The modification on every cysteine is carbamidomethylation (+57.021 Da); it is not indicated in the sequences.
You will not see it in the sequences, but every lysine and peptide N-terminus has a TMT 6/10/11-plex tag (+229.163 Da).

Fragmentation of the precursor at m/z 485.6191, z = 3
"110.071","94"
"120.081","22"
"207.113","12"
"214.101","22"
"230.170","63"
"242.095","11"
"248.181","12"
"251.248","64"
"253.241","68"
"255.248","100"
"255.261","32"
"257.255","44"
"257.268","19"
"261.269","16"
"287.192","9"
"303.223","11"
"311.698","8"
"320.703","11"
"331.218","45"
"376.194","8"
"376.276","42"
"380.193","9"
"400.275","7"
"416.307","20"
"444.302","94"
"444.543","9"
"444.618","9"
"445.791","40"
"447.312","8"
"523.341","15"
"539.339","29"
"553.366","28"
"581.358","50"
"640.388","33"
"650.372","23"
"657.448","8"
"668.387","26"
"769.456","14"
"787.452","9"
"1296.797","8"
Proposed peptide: TLHSFTYK, very high, 99%
Mods: only the fixed ones | Precursor error: +1.4 ppm | Explained intensity: 49% | Cleavages seen: 7 of 7 | Protein match: Cytochrome P450 4V2 (A0A3Q2E6G6) | Position in protein: 253-260 | Order not shown by the fragments: none
Annotated peaks: imm. H (110.071); imm. F (120.081); whole tag (230.170); a1 (303.223); b1 (331.218); y1 (376.276); a2 (416.307); b2 (444.302); y2 (539.339); a3 (553.366); b3 (581.358); y3 (640.388); b4 (668.387); y4 (787.452)

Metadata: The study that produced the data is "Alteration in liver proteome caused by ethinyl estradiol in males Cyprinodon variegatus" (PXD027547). Sample: Cyprinodon variegatus. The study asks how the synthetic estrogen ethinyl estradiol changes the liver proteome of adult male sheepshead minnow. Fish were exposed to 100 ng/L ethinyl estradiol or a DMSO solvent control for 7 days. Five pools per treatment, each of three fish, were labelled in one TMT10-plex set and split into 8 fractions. Sample conditions: run type: fraction series; material: liver; sex: male; TMT mix: 5 ethinyl estradiol 100 ng/L pools and 5 solvent control (DMSO) pools; time: 7 days exposure. Enzyme: trypsin. The instrument in this experiment was LTQ Orbitrap Elite.